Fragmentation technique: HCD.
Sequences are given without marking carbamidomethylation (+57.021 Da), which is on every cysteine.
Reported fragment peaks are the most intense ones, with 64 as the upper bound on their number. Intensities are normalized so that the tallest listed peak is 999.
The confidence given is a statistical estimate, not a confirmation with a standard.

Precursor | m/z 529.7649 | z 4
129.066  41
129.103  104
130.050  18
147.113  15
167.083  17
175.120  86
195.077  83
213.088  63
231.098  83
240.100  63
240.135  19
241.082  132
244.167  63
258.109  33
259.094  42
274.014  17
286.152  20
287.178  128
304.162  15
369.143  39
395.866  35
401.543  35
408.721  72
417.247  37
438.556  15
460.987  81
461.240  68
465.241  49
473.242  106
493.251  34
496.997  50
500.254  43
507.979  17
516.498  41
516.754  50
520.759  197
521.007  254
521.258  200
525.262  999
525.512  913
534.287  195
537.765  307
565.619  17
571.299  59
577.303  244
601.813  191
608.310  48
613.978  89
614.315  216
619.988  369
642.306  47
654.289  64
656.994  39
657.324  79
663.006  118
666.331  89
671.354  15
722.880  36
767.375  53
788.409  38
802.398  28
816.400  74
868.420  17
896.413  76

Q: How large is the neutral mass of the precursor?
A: That works out to 2115.030 Da: (m/z − 1.00728) × 4.

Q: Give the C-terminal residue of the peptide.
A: Arginine [R].

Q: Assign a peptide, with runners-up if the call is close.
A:
- EEQERLEKEEQDRLER (confident, 99%)

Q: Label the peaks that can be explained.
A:
- prec-H2O⁴⁺, 525.262
- prec-NH3⁴⁺, 525.512
- y14³⁺, 619.988
- y8²⁺, 537.765
- y13³⁺, 577.303
- y12³⁺, 534.287
- y9²⁺, 601.813
- b2-H2O, 241.082
- y4²⁺, 287.178
- y15³⁺, 663.006
- y7²⁺, 473.242
- y10²⁺, 666.331
- y1, 175.120
- a2, 231.098
- y10-H2O²⁺, 657.324
- b7-H2O, 896.413
- y6²⁺, 408.721
- b5-H2O, 654.289
- int EQ-H2O, 240.100
- b6-H2O, 767.375
- y14⁴⁺, 465.241
- b2, 259.094
- b3-H2O, 369.143
- y3, 417.247
- y11²⁺, 722.880
- y9³⁺, 401.543
- int EQ, 258.109
- y2-H2O, 286.152
- y5-NH3, 671.354
- y2, 304.162